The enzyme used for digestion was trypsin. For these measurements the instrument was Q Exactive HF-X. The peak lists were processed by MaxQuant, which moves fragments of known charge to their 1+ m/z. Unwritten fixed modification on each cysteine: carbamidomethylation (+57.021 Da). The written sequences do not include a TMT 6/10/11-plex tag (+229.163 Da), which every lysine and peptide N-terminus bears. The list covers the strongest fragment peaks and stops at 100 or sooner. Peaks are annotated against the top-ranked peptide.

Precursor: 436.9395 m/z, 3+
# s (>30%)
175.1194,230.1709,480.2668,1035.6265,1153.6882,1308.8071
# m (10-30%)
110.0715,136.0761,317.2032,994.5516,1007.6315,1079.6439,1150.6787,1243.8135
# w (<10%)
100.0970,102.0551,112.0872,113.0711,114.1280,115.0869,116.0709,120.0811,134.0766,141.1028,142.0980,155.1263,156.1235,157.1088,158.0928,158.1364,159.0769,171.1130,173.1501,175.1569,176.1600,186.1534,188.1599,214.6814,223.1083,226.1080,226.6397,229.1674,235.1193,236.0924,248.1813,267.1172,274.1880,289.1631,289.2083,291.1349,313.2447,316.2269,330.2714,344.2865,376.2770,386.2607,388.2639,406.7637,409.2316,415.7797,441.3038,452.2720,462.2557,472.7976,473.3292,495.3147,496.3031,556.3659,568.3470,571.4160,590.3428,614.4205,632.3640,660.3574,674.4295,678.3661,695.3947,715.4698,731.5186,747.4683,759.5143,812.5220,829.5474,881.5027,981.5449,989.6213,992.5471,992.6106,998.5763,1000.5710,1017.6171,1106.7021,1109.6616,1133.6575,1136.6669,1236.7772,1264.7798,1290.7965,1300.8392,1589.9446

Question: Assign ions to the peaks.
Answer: 175.12 y1 +R, 274.19 y2 +V, 316.23 y3 2+ +K, 829.55 y5 +PT, 992.61 y6 +Y, 317.20 b1 +S, 480.27 b2 +Y, 678.37 b4 +PT, 1035.63 b5 +K, 157.11 y1-H2O, 158.09 y1-NH3, 614.42 y3-NH3, 715.47 y4-NH3, 812.52 y5-NH3, 406.76 y5-NH3 2+, 462.26 b2-H2O, 660.36 b4-H2O, 1017.62 b5-H2O, 289.21 a1, 452.27 a2, 1007.63 a5, 1308.81 precursor, 556.37 int(PTK), 112.09 immonium R-NH3, 136.08 immonium Y, 230.17 intact tag

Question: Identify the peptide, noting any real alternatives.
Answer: SYPTKVR (confidence 98%)

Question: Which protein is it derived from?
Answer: Metastasis-associated protein MTA1 (MTA1, Q13330), residues 627 to 633.